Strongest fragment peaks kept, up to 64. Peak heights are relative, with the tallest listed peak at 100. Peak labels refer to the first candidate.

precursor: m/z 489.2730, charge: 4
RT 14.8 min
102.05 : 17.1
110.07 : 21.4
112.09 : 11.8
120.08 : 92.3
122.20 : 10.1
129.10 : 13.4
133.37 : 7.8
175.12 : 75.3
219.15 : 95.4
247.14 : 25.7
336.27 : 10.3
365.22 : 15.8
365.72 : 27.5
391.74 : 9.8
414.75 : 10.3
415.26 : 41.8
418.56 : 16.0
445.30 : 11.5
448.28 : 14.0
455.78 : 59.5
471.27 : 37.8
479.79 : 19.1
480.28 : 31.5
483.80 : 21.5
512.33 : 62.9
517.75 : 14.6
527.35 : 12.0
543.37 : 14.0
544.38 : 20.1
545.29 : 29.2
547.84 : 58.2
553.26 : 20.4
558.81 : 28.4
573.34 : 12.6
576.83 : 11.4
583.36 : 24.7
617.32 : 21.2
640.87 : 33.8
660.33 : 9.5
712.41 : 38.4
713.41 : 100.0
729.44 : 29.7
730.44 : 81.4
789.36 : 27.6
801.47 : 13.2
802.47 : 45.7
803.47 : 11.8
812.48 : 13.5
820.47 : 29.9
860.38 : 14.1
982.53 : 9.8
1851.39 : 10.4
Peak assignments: 219.15: y5+++, 455.78: y8++, 512.33: y9++, 547.84: y10++, 583.36: y11++, 640.87: y12++, 545.29: b5, 789.36: b7, 860.38: b8, 129.10: y1-H2O, 120.08: b2-NH3++, 102.05: imm(E), 112.09: imm(R-NH3)
Best candidate: VRASMEDAALSAPRPVRK
Confidence: 0.90
Modified residues: none
Formula: C82H144N28O25S
Matched intensity: 36%
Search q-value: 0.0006
Species: Akkermansia muciniphila
Measured neutral mass: 1953.063 Da

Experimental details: The specimen is from Akkermansia muciniphila ATCC BAA-835. Experimental condition: strain: MucT (ATCC BAA-835); material: cells; medium: basal medium; treatment: vehicle control; time: 12 h. Proteins were proteolysed with trypsin. The peptide ions were fragmented by HCD; the mass spectrometer was Orbitrap Exploris 480.